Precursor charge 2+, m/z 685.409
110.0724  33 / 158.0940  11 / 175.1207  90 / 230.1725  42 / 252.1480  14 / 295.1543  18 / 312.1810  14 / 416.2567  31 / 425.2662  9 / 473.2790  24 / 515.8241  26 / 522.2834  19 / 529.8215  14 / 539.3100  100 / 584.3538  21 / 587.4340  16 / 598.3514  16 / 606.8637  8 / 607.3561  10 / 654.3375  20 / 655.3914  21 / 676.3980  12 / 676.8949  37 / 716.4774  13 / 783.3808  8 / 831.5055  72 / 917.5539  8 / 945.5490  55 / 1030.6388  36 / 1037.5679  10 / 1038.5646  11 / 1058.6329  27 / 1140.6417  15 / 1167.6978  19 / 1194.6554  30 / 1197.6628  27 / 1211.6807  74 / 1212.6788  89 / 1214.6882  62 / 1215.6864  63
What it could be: {"[+229.1629]-K[+229.1629]EDNLHR": "99%"}
Mods: a TMT 6/10/11-plex tag on the N-terminus and a TMT 6/10/11-plex tag on K1 | Chemical formula: C53[13C]8H102N16[15N]2O17 | Calculated mass: 1368.7879 Da | Explained intensity: 57% | Organism: Desulfitobacterium hafniense | Stretches of unproven order: none
Ion assignments: 110.0724 -> H immonium; 158.0940 -> y1-NH3; 175.1207 -> y1; 230.1725 -> tag ion; 295.1543 -> y2-NH3; 312.1810 -> y2; 425.2662 -> y3; 473.2790 -> b4^2+; 522.2834 -> y4-NH3; 529.8215 -> b5^2+; 539.3100 -> y4; 587.4340 -> b1; 598.3514 -> b6^2+; 654.3375 -> y5; 676.3980 -> prec-H2O^2+; 676.8949 -> prec-NH3^2+; 716.4774 -> b2; 783.3808 -> y6; 831.5055 -> b3; 917.5539 -> a4; 945.5490 -> b4; 1030.6388 -> a5; 1058.6329 -> b5

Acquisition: Sampled organism(s): Desulfitobacterium hafniense DCB-2. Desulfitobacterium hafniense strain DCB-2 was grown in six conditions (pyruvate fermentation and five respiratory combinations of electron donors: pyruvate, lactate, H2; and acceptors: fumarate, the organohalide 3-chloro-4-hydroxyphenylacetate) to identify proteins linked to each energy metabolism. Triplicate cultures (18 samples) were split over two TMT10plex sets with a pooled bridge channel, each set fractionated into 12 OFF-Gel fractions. Conditions of this sample: strain: DCB-2; material: cells; extract: OFF-Gel peptide fraction; fraction: 10. The digest was prepared with trypsin. Fragment spectra were generated by HCD and measured on Orbitrap Fusion Lumos.